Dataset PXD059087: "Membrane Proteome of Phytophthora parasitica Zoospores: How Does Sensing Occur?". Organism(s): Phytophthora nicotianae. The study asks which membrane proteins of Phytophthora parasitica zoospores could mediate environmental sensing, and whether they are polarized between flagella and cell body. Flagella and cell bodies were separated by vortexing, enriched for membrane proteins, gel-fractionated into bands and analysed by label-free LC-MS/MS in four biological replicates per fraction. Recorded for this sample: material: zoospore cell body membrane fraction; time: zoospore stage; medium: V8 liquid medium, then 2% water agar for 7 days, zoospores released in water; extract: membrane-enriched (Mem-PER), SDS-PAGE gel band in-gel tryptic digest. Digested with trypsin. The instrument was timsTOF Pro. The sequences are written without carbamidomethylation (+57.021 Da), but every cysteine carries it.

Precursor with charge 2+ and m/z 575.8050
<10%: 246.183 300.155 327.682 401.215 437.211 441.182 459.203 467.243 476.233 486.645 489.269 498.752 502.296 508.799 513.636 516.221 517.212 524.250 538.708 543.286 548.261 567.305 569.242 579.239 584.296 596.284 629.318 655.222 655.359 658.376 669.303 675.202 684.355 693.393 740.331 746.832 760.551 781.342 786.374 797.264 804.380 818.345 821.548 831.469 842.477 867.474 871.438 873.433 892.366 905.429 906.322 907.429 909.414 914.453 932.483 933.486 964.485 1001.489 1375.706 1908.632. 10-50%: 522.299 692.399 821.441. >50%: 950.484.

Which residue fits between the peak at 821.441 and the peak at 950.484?
The interval measures 129.043 and matches glutamate (E), residue mass 129.043.

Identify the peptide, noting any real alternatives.
SIEEGIFEVK
Reliability: 0.99
Not ruled out: -

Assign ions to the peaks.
{"246.18": "y2", "300.16": "EGI internal", "459.20": "b4", "489.27": "IFEV internal", "516.22": "b5", "522.30": "y4", "629.32": "b6", "692.40": "y6", "821.44": "y7", "905.43": "b8", "932.48": "y8-H2O", "933.49": "y8-H2O isotope", "950.48": "y8"}

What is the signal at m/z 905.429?
Ion: b8. m/z: 905.429. Corresponds to the first 8 residues (SIEEGIFE), charge 1+.